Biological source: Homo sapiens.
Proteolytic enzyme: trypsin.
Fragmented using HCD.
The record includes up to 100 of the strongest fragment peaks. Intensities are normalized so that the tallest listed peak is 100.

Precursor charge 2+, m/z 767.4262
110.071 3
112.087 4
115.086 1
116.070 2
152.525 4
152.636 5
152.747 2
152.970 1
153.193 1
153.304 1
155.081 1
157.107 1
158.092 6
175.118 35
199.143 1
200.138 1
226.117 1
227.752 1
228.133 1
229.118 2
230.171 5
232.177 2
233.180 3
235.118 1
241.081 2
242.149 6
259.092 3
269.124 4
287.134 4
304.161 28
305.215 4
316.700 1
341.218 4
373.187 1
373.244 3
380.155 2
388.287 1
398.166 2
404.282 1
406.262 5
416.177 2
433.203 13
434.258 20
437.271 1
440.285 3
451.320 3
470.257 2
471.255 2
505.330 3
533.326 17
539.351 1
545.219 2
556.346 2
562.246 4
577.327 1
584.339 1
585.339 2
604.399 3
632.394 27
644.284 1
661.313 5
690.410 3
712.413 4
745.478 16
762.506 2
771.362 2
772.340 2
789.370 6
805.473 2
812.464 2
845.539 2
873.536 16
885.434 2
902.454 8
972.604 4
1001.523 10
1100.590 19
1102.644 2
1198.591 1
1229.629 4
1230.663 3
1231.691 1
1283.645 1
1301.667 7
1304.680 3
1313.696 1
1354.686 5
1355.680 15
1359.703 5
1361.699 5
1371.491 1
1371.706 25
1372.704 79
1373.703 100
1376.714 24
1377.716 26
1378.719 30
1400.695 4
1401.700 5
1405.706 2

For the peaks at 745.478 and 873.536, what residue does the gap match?
Peak-to-peak difference 128.058; matches glutamine (Q), residue mass 128.059.

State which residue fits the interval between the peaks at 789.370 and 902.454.
The gap equals 113.084 and corresponds to leucine or isoleucine (L/I), which has a residue mass of 113.084.

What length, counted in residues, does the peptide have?
Number of residues: 10.

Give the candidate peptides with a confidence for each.
[+304.2071]-EVVLQVEEER - 99%

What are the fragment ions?
175.12 = y1 +R; 304.16 = y2 +E; 433.20 = y3 +E; 562.25 = y4 +E; 661.31 = y5 +V; 789.37 = y6 +Q; 902.45 = y7 +L; 1001.52 = y8 +V; 1100.59 = y9 +V; 434.26 = b1 +[+304.2071]-E; 533.33 = b2 +V; 632.39 = b3 +V; 745.48 = b4 +L; 873.54 = b5 +Q; 972.60 = b6 +V; 157.11 = y1-H2O; 158.09 = y1-NH3; 287.13 = y2-NH3; 416.18 = y3-NH3; 545.22 = y4-NH3; 644.28 = y5-NH3; 771.36 = y6-H2O; 772.34 = y6-NH3; 885.43 = y7-NH3; 406.26 = a1; 505.33 = a2; 604.40 = a3; 845.54 = a5; 341.22 = internal-VLQ; 440.29 = internal-VVLQ; 470.26 = internal-LQVE; 112.09 = imm(R-NH3); 305.22 = cleaved tag

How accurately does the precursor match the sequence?
Compared with the calculated m/z (767.4258), the error amounts to +0.5 ppm.

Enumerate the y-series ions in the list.
y1, y2, y3, y4, y5, y6, y7, y8 and y9.